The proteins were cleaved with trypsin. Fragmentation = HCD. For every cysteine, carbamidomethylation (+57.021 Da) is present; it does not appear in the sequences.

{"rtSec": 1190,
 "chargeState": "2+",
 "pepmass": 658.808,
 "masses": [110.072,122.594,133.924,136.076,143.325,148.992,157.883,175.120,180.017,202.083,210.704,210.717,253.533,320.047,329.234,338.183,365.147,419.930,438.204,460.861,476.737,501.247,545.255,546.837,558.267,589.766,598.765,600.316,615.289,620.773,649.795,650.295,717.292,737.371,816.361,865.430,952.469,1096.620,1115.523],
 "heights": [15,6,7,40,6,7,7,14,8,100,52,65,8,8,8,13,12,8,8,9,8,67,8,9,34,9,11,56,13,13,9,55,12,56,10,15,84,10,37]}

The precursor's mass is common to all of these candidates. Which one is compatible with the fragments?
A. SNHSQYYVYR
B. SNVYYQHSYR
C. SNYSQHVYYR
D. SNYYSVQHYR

Select C (SNYSQHVYYR). Totals of matched b and y ions: 8 for A, 6 for B, 15 for C and 9 for D.

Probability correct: 0.99
What each peak is: 110.07: imm H | 136.08: imm Y | 175.12: y1 | 202.08: b2 | 338.18: y2 | 365.15: b3 | 476.74: y7(2+) | 501.25: y3 | 558.27: y8(2+) | 600.32: y4 | 615.29: y9(2+) | 649.80: prec-18(2+) | 650.30: prec-17(2+) | 717.29: b6 | 737.37: y5 | 816.36: b7 | 865.43: y6 | 952.47: y7 | 1115.52: y8